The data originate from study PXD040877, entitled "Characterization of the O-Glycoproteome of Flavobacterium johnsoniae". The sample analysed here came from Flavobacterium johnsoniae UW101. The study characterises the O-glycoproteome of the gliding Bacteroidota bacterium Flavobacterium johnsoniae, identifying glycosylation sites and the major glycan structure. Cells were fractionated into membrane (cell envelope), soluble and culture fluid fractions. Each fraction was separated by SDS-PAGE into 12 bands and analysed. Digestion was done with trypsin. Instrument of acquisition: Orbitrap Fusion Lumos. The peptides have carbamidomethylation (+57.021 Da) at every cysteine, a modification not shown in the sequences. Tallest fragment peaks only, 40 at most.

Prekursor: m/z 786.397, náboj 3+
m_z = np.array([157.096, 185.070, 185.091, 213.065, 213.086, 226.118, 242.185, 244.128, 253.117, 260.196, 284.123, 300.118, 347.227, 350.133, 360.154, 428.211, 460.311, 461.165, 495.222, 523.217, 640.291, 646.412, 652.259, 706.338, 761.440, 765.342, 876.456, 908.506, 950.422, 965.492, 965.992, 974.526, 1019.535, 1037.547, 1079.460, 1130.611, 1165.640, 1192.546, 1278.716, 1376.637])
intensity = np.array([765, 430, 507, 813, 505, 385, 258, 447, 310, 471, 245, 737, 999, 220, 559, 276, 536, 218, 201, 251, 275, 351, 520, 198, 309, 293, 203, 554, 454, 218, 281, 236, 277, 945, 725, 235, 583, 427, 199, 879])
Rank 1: (+26.02)-SADKPDFYEIKEFDSVISLK - 0.75
Neutral mass: 2356.169 Da
Assignments:
y3: 347.227
y9: 1037.547
a2: 157.096
b3: 300.118
b9: 1079.460
y10: 1165.640
internal-PDF: 360.154
y8: 908.506
y4: 460.311
internal-PDFYE: 652.259
b2: 185.091
internal-PD: 213.086
y2: 260.196
b8: 950.422
internal-DK: 244.128
b10: 1192.546
y6: 646.412
y7: 761.440
internal-PDFYEI: 765.342
y16++ M+1: 965.992
y9-H2O: 1019.535
b4: 428.211
b6: 640.291
y2-H2O: 242.185
internal-PDFY: 523.217
internal-FDS: 350.133
y16++: 965.492
y11: 1278.716